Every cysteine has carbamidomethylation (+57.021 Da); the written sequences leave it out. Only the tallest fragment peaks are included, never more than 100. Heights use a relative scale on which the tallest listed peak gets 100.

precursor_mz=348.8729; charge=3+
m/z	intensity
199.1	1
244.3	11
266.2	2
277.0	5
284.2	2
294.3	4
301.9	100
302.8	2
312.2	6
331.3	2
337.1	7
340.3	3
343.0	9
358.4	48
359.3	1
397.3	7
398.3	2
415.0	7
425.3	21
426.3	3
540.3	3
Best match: ESILDALKR (confidence 99%)
PTMs: none
Theoretical neutral mass: 1043.5975 Da
Mass error: -0.6 ppm
Share of listed intensity explained: 86%
Bond coverage: 4 of 8
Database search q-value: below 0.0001
Fragment annotation: 244.3 -> y4(2+), 301.9 -> y5(2+), 358.4 -> y6(2+), 415.0 -> y7(2+), 277.0 -> y7(3+), 312.2 -> b3-H2O, 425.3 -> b4-H2O, 540.3 -> b5-H2O, 343.0 -> parent-H2O(3+), 426.3 -> b4-H2O 13C

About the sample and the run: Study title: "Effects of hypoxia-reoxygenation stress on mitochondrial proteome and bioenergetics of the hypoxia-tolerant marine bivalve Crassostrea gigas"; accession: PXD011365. Organism of origin: Magallana gigas. Sample details: material: gill mitochondria; extract: phosphoprotein-enriched mitochondrial proteins. Protein cleavage by trypsin. Expect fragment mass errors of up to 0.5 m/z.